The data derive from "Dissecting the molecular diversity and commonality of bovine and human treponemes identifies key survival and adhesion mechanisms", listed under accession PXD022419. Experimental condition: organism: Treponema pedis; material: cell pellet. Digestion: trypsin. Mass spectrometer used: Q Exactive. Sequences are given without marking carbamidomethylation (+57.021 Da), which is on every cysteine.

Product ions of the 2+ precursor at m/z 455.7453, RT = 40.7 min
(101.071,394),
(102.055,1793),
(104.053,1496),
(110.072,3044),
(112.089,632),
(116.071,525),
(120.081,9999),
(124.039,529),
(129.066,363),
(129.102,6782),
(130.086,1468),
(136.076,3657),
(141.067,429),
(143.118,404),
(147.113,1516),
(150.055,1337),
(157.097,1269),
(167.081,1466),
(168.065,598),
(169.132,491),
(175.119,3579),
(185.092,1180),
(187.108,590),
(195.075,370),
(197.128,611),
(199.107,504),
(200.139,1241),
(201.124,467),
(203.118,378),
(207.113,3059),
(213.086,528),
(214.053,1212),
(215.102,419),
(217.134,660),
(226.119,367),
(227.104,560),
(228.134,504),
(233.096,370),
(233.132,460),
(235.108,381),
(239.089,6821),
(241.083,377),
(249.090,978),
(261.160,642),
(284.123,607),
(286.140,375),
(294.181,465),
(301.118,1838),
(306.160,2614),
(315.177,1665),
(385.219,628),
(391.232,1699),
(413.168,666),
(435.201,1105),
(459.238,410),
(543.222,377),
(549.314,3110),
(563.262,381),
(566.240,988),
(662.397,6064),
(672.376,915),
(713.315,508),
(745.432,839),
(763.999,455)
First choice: TM(ox)LFNIR
Reliability: highly likely, 90%
Competing matches: nothing close
Modifications: oxidation on M2
Precursor mass error: +2.0 ppm
Cleavages seen: 3 of 6
Protein match: Glycerol kinase (glpK, S6A903)
Matched peaks: {"104.053": "imm. M", "112.089": "imm. R-NH3", "120.081": "imm. F", "175.119": "y1", "185.092": "b2-CH4SO", "249.090": "b2", "385.219": "y3-NH3", "549.314": "y4", "662.397": "y5", "672.376": "b6-CH4SO", "745.432": "y6-CH4SO"}